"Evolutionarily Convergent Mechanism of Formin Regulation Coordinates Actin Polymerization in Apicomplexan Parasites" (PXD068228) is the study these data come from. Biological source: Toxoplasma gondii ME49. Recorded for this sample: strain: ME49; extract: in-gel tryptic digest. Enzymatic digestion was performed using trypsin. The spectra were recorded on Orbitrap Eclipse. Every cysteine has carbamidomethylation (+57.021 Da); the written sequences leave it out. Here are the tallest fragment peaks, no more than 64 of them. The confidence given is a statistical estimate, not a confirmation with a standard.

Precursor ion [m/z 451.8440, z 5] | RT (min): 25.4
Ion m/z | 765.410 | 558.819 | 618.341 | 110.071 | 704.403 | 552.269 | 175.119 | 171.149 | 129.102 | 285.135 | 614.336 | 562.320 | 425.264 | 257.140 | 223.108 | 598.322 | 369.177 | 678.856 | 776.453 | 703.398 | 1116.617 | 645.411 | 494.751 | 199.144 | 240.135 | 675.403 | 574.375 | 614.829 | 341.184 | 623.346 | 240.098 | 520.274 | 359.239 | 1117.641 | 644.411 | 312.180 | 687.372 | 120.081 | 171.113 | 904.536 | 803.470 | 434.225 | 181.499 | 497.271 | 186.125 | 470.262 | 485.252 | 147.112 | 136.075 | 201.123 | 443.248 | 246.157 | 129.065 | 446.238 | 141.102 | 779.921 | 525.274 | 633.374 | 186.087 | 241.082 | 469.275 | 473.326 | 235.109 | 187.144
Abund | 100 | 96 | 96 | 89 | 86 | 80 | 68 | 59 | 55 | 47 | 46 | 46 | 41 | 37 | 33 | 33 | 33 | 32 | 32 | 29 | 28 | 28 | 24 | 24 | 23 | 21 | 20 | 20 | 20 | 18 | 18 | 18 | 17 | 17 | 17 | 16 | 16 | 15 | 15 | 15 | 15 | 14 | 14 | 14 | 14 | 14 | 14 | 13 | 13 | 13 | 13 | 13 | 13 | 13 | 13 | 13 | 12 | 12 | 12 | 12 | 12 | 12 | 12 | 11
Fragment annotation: {"imm H": 110.071, "y1": 175.119, "int PAA": 240.135, "y2": 312.180, "int PDK": 341.184, "int PAAE": 369.177, "y3": 425.264, "b5": 469.275, "y13+++": 520.274, "y9++": 558.819, "y4": 562.320, "b6": 598.322, "y10-H2O++": 614.336, "y10-NH3++": 614.829, "y10++": 623.346, "y5": 675.403, "y11-NH3++": 678.856, "y11++": 687.372, "y6": 776.453, "y13++": 779.921, "y7": 904.536, "y9": 1116.617}
Potential peptides:
  TKPAAEVANQEPDKTLHLHR (99%)
Precursor error: +0.8 ppm; Protein: FHA domain-containing protein (TGME49_201790, S8F3D9); Protein positions: 427-446; Taxon: Toxoplasma gondii; Observed mass: 2254.184 Da; Residues the ladder does not order: T1-A5, A8-N9, P12-D13